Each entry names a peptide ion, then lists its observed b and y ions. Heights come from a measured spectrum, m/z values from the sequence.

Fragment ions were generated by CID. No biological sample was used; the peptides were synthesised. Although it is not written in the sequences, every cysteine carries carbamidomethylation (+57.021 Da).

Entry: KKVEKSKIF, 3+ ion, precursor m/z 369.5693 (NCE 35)
(129.102 23%) = b2^2+ / (166.086 46%) = y1
(178.636 2%) = b3^2+ / (204.136 4%) = y3^2+
(243.158 2%) = b4^2+ / (247.652 7%) = y4^2+
(257.197 5%) = b2 / (279.170 13%) = y2
(307.205 13%) = b5^2+ / (311.700 50%) = y5^2+
(350.721 79%) = b6^2+ / (356.266 2%) = b3
(407.265 18%) = y3 / (425.755 30%) = y7^2+
(485.308 7%) = b4 / (489.803 100%) = y8^2+
(494.297 29%) = y4 / (613.403 2%) = b5
(622.392 4%) = y5 / (751.435 2%) = y6
(850.503 1%) = y7

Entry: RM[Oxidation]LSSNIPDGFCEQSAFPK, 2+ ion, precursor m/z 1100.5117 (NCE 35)
(391.234 8%) = y3 / (417.228 1%) = b3
(462.271 4%) = y4 / (504.260 1%) = b4
(544.264 1%) = b10^2+ / (549.303 5%) = y5
(557.255 2%) = y9^2+ / (585.766 2%) = y10^2+
(591.292 4%) = b5 / (643.280 1%) = y11^2+
(677.362 6%) = y6 / (705.335 10%) = b6
(762.334 1%) = b13^2+ / (805.369 2%) = y14^2+
(806.404 6%) = y7 / (818.419 40%) = b7
(848.885 17%) = y15^2+ / (892.401 3%) = y16^2+
(905.398 8%) = b16^2+ / (966.435 65%) = y8
(978.933 3%) = b17^2+ / (1022.461 2%) = y18^2+
(1030.499 82%) = b9 / (1087.520 4%) = b10
(1113.503 1%) = y9 / (1170.525 100%) = y10
(1234.589 5%) = b11 / (1285.552 1%) = y11
(1382.604 37%) = y12 / (1394.619 3%) = b12
(1495.689 8%) = y13 / (1523.662 5%) = b13
(1609.732 1%) = y14 / (1651.720 1%) = b14
(1696.764 1%) = y15 / (1738.752 2%) = b15
(1783.796 2%) = y16 / (1809.789 8%) = b16
(1956.858 12%) = b17

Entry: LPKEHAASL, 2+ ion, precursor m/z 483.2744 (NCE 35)
(211.144 4%) = b2 / (219.134 15%) = y2
(234.644 1%) = b4^2+ / (290.171 3%) = y3
(303.174 1%) = b5^2+ / (338.692 2%) = b6^2+
(339.239 2%) = b3 / (361.208 12%) = y4
(374.211 22%) = b7^2+ / (378.206 17%) = y7^2+
(417.727 58%) = b8^2+ / (426.732 100%) = y8^2+
(468.282 3%) = b4 / (498.267 3%) = y5
(605.341 8%) = b5 / (627.310 3%) = y6
(676.378 9%) = b6 / (747.415 21%) = b7
(755.405 14%) = y7 / (834.447 3%) = b8
(852.457 11%) = y8

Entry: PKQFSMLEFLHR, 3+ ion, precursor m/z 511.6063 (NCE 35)
(156.593 2%) = y2^2+ / (175.119 13%) = y1
(213.135 4%) = y3^2+ / (226.155 16%) = b2
(251.145 1%) = b4^2+ / (286.669 10%) = y4^2+
(312.178 16%) = y2 / (351.190 9%) = y5^2+
(354.214 7%) = b3 / (360.181 3%) = b6^2+
(407.732 14%) = y6^2+ / (416.723 3%) = b7^2+
(425.262 23%) = y3 / (473.252 9%) = y7^2+
(481.244 14%) = b8^2+ / (501.282 8%) = b4
(516.768 1%) = y8^2+ / (572.330 100%) = y4
(588.314 3%) = b5 / (590.303 14%) = y9^2+
(611.320 6%) = b10^2+ / (654.332 62%) = y10^2+
(679.850 17%) = b11^2+ / (701.373 32%) = y5
(718.379 18%) = y11^2+ / (719.354 12%) = b6
(814.457 11%) = y6 / (832.439 7%) = b7
(945.497 2%) = y7 / (961.481 6%) = b8
(1032.530 1%) = y8 / (1108.550 1%) = b9
(1179.598 1%) = y9 / (1221.634 1%) = b10